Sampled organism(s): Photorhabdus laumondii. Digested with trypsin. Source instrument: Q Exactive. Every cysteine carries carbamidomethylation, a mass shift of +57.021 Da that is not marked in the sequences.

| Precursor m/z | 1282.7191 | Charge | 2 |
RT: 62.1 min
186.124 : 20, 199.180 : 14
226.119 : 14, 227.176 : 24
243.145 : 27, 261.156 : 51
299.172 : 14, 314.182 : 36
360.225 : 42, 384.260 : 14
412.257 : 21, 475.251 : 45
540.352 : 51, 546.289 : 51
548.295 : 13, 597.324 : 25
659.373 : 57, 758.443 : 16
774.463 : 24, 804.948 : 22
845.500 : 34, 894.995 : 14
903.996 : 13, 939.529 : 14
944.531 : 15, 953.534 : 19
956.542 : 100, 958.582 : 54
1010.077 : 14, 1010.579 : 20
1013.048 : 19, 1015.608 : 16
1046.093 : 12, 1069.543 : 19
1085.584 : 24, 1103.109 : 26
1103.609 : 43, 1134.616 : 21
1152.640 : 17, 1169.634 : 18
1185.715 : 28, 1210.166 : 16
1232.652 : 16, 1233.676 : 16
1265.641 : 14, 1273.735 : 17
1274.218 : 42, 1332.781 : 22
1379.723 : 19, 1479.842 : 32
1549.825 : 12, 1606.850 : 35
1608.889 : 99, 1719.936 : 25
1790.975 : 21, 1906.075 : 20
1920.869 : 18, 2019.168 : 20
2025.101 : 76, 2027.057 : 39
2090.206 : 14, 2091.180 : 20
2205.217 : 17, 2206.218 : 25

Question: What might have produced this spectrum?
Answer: ILAGGKPHALGGLFFEPTVLADVNK
How sure: very strong, 99%

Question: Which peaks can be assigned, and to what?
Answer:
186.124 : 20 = int. GK, 199.180 : 14 = a2
226.119 : 14 = n/a, 227.176 : 24 = b2
243.145 : 27 = y2-18, 261.156 : 51 = y2
299.172 : 14 = int. LAGG, 314.182 : 36 = int. AGGK
360.225 : 42 = y3, 384.260 : 14 = a5
412.257 : 21 = b5, 475.251 : 45 = y4
540.352 : 51 = b6, 546.289 : 51 = y5
548.295 : 13 = n/a, 597.324 : 25 = int. PTVLAD
659.373 : 57 = y6, 758.443 : 16 = y7
774.463 : 24 = b8, 804.948 : 22 = b16^2
845.500 : 34 = b9, 894.995 : 14 = b18-18^2
903.996 : 13 = b18^2, 939.529 : 14 = n/a
944.531 : 15 = b19-18^2, 953.534 : 19 = b19^2
956.542 : 100 = y9, 958.582 : 54 = b10
1010.077 : 14 = b20^2, 1010.579 : 20 = b20^2 13C
1013.048 : 19 = y19^2, 1015.608 : 16 = b11
1046.093 : 12 = n/a, 1069.543 : 19 = n/a
1085.584 : 24 = y10, 1103.109 : 26 = b22^2
1103.609 : 43 = b22^2 13C, 1134.616 : 21 = n/a
1152.640 : 17 = b23^2, 1169.634 : 18 = y23^2
1185.715 : 28 = b13, 1210.166 : 16 = n/a
1232.652 : 16 = y11, 1233.676 : 16 = y11 13C
1265.641 : 14 = n/a, 1273.735 : 17 = n/a
1274.218 : 42 = n/a, 1332.781 : 22 = b14
1379.723 : 19 = y12, 1479.842 : 32 = b15
1549.825 : 12 = y14, 1606.850 : 35 = y15
1608.889 : 99 = b16, 1719.936 : 25 = y16
1790.975 : 21 = y17, 1906.075 : 20 = b19
1920.869 : 18 = n/a, 2019.168 : 20 = n/a
2025.101 : 76 = y19, 2027.057 : 39 = n/a
2090.206 : 14 = n/a, 2091.180 : 20 = n/a
2205.217 : 17 = b22, 2206.218 : 25 = b22 13C

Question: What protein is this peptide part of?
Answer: Succinate-semialdehyde dehydrogenase (GPY51_03460, A0A6L9JMJ0), residues 356 to 380.

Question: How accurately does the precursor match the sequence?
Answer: By calculation the m/z is 1282.7154, which means an error of +2.9 ppm.